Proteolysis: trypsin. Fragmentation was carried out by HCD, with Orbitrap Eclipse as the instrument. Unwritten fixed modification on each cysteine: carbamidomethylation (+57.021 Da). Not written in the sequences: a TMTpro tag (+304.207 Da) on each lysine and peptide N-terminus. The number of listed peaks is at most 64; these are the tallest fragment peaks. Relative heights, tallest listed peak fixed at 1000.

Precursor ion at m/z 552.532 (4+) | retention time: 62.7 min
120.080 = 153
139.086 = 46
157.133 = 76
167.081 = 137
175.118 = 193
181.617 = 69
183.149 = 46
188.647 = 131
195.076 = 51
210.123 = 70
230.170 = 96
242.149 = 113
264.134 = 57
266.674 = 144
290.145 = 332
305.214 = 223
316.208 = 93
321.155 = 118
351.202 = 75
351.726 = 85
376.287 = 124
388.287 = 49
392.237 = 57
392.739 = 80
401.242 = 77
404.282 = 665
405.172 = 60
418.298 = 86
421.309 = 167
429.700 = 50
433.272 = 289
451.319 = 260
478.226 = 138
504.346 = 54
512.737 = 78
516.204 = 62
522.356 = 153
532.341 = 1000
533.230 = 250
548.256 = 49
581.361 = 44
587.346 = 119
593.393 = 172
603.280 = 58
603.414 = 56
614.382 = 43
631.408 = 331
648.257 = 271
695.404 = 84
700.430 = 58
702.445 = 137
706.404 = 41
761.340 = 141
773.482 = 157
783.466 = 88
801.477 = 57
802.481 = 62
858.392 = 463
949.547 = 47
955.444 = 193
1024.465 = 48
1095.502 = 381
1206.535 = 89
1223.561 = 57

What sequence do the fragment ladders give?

The precursor appears at m/z 552.532 with charge 4+; its neutral mass is 2206.099 Da.

y-ion ladder, read starting at the C-terminus, from H2O plus a proton (19.018):
y1 175.118: +156.100 = R
y2 290.145: +115.027 = D
y3 405.172: +115.027 = D
y4 533.230: +128.058 = Q
y5 648.257: +115.027 = D
y6 761.340: +113.083 = L/I
y7 858.392: +97.052 = P
y8 955.444: +97.052 = P
From the last y ion to the intact peptide (MH+): 1251.66 = a stretch that the mass alone does not identify

b ions, from the N-terminus, starting at a proton (1.007):
b1 404.282: +403.275 = V with the terminal +304.21
b2 532.341: +128.059 = Q
b3 631.408: +99.067 = V
b4 702.445: +71.037 = A
b5 773.482: +71.037 = A

The complement of y 955.444 lies 479.19 from b 773.482: a stretch that the mass alone does not identify

Result: VQVAA(479.19 Da)PPLDQDDR, incomplete where a mass is shown. Any L could be I.

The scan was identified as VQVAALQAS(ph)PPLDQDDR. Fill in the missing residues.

The gap of 479.19 is LQAS(ph), calculated 479.178.
The peptide's calculated mass is 2206.096 Da.

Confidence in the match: 99%
Assignments: 532.341: b2 | 404.282: b1 | 858.392: y7 | 1095.502: y10-H3PO4 | 290.145: y2 | 631.408: b3 | 648.257: y5 | 533.230: y4 | 305.214: cleaved tag | 175.118: y1 | 955.444: y8 | 773.482: b5 | 761.340: y6 | 478.226: y8^2 | 702.445: b4 | 376.287: a1 | 242.149: internal-LQ | 512.737: y9-H3PO4^2 | 516.204: y4-NH3 | 405.172: y3 | 1223.561: y11-H3PO4 | 603.414: a3 | 504.346: a2 | 429.700: y7^2 | 548.256: y10-H3PO4^2 | 1024.465: y9-H3PO4 | 614.382: b3-NH3